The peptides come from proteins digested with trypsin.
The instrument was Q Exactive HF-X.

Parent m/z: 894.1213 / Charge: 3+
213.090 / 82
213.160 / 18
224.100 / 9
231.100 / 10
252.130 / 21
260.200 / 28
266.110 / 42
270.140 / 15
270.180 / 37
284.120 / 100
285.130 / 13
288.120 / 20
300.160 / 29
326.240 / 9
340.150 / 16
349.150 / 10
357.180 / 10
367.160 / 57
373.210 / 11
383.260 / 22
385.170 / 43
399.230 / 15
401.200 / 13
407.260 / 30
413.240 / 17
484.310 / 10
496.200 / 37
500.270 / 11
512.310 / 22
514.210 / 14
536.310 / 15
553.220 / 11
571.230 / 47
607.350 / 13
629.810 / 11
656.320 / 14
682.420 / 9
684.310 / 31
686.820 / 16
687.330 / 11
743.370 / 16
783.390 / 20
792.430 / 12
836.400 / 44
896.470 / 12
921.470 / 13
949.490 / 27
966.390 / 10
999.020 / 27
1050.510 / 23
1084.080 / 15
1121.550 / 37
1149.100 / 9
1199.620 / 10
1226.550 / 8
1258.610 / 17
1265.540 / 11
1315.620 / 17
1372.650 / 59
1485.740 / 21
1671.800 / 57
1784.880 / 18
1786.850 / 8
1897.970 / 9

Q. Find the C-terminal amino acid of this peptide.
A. K (lysine).

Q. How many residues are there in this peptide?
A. It has 26 residues.

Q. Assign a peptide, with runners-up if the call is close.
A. DPATEGIVLIGEIGGHAEENAAEFLK
Probability: 0.99

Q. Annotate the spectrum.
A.
- 260.200: y(2)
- 407.260: y(3)
- 536.310: y(4)
- 607.350: y(5)
- 792.430: y(7)
- 921.470: y(8)
- 1050.510: y(9)
- 1121.550: y(10)
- 1258.610: y(11)
- 629.810: y(11) 2+
- 1315.620: y(12)
- 1372.650: y(13)
- 686.820: y(13) 2+
- 1485.740: y(14)
- 743.370: y(14) 2+
- 1671.800: y(16)
- 836.400: y(16) 2+
- 1784.880: y(17)
- 1897.970: y(18)
- 949.490: y(18) 2+
- 999.020: y(19) 2+
- 1084.080: y(21) 2+
- 213.090: b(2)
- 284.120: b(3)
- 385.170: b(4)
- 514.210: b(5)
- 571.230: b(6)
- 684.310: b(7)
- 783.390: b(8)
- 896.470: b(9)
- 266.110: b(3)-H2O
- 367.160: b(4)-H2O
- 496.200: b(5)-H2O
- 553.220: b(6)-H2O
- 357.180: a(4)
- 213.160: internal-IV
- 231.100: internal-TE
- 270.180: internal-GIV
- 288.120: internal-TEG
- 413.240: internal-LIGE

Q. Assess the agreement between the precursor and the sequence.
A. The calculated m/z equals 894.1203; accordingly, the error equals +1.1 ppm.

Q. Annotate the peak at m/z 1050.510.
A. Peak at m/z 1050.510, assigned y(9): the last 9 residues (EENAAEFLK), charge 1+.

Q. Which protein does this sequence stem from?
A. Succinate--CoA ligase [ADP/GDP-forming] subunit alpha, mitochondrial (Suclg1, P13086), residues 246 to 271.

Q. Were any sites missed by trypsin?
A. None present.